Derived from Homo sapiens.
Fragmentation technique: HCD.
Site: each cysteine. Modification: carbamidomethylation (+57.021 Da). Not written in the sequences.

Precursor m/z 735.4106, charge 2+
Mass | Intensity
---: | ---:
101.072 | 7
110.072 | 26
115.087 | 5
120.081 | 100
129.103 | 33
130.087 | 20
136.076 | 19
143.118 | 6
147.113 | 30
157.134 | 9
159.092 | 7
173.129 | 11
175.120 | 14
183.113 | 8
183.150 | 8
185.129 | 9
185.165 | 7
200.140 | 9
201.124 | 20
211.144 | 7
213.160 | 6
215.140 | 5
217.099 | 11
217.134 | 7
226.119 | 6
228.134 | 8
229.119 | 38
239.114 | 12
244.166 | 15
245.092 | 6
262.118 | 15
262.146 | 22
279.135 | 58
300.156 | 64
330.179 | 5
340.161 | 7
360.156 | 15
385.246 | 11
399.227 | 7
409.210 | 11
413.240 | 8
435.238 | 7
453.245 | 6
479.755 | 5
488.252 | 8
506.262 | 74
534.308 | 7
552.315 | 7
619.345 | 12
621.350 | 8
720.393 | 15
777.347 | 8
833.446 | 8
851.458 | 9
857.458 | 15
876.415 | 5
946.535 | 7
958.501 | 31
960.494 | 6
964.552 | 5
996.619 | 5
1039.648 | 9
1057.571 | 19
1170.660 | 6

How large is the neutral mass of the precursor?
1468.807 Da, where the mass equals 2 times (m/z − 1.00728).

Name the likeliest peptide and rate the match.
LDALVTHTLPFDK (prob. 0.90)

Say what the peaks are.
H immonium 110.072
F immonium 120.081
y1-H2O 129.103
y1-NH3 130.087
y1 147.113
int(AL-CO) 157.134
int(LP-CO) 183.150
int(AL) 185.129
int(LV-CO) 185.165
a2 201.124
int(LP) 211.144
int(LV) 213.160
int(TL) 215.140
b2 229.119
int(TH) 239.114
b3 300.156
int(THT) 340.161
int(PFD) 360.156
a4 385.246
int(DALV) 399.227
y3 409.210
b4 413.240
int(THTL) 453.245
y8²⁺ 479.755
y4-H2O 488.252
y4 506.262
y5 619.345
y11²⁺ 621.350
y6 720.393
b8-H2O 833.446
b8 851.458
y7 857.458
b9-H2O 946.535
y8 958.501
b9 964.552
y9 1057.571
y10 1170.660

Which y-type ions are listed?
y1, y3, y4, y5, y6, y7, y8, y9, y10 and y11.